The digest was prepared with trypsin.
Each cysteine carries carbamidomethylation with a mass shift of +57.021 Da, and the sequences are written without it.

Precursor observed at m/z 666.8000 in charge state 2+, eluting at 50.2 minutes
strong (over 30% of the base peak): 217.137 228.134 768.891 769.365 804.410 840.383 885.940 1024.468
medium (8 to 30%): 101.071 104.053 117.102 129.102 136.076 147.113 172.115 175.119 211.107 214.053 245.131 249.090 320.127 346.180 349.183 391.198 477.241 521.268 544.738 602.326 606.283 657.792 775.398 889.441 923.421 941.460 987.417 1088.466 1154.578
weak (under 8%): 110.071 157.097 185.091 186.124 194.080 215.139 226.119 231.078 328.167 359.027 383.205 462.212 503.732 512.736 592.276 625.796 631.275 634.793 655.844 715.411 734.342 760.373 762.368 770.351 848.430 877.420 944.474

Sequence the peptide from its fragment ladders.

The neutral mass of the precursor (m/z 666.8000, 2+) is 1331.585 Da.

The y series is read from the C-terminus and starts from water plus a proton (19.018):
y1 175.119: +156.101 = R
y3 349.183: +174.064 = a gap consistent with S + S
y4 477.241: +128.058 = Q
y5 606.283: +129.042 = E
y7 840.383: +234.100 = tentatively A + Y, or F + S, or H + P, order unknown
y8 987.417: +147.034 = M(+15.99)
y9 1088.466: +101.049 = T
Remaining mass between the last y ion and MH+: 244.13 = tentatively F + P, or L/I + M, order unknown

b series from the N-terminal end, starting value H+ (1.007):
b2 245.131: +244.124 = tentatively F + P, or L/I + M, order unknown
b3 346.180: +101.049 = T

That gives [gap 244.124]TM(+15.99)[gap 234.100]EQ[gap 174.064]R; these steps do not settle the rest.

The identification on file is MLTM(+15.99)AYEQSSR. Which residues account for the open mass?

The gap of 244.124 is ML, calculated 244.125.
The gap of 234.100 is AY, calculated 234.100.
The gap of 174.064 is SS, calculated 174.064.
Its calculated mass is 1331.585 Da, and the precursor gives 1331.585.

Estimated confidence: 99%
Matched peaks:
y_1 +R 175.119
y_3 +SS 349.183
y_4 +Q 477.241
y_5 +E 606.283
y_7 +AY 840.383
y_8 +M(+15.99) 987.417
y_9 +T 1088.466
y_9 2+ 544.738
b_2 +ML 245.131
b_3 +T 346.180
y_8-CH4SO 923.421
y_9-CH4SO 1024.468
y_9-CH4SO 2+ 512.736
y_10-H2O 2+ 592.276
b_3-H2O 328.167
a_2 217.137
parent-H2O 2+ 657.792
internal TM(+15.99)A 320.127
Imm-Q 101.071
Imm-M 104.053
Imm-Y 136.076